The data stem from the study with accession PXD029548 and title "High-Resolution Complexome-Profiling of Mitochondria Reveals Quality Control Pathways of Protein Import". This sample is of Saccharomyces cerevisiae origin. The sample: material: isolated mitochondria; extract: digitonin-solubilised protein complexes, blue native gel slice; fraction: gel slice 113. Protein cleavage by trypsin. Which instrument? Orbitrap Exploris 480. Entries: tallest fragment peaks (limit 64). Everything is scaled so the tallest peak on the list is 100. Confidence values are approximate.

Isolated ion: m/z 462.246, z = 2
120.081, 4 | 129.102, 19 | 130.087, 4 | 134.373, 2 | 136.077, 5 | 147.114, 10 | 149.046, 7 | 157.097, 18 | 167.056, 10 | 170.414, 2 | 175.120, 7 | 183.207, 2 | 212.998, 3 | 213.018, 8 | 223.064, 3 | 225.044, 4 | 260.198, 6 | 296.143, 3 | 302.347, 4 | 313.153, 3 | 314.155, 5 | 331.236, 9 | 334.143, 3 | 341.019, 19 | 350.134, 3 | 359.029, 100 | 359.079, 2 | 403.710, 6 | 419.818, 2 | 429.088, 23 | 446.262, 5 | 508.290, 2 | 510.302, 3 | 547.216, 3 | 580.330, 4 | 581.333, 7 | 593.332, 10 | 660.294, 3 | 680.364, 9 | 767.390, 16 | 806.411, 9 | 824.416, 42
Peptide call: VGSSFDALK (99%)
PTMs: none
Backbone bonds with an ion: 8 of 8
Species: Saccharomyces cerevisiae
Observed mass: 922.477 Da
Termini: one end was not made by the enzyme
Interpreted peaks: 147.114 -> y1; 260.198 -> y2; 331.236 -> y3; 446.262 -> y4; 593.332 -> y5; 680.364 -> y6; 767.390 -> y7; 824.416 -> y8; 157.097 -> b2; 130.087 -> y1-17; 806.411 -> y8-18; 403.710 -> y8-18^2; 313.153 -> b4-18; 129.102 -> a2; 334.143 -> FDA internal; 350.134 -> SFD internal; 120.081 -> immonium F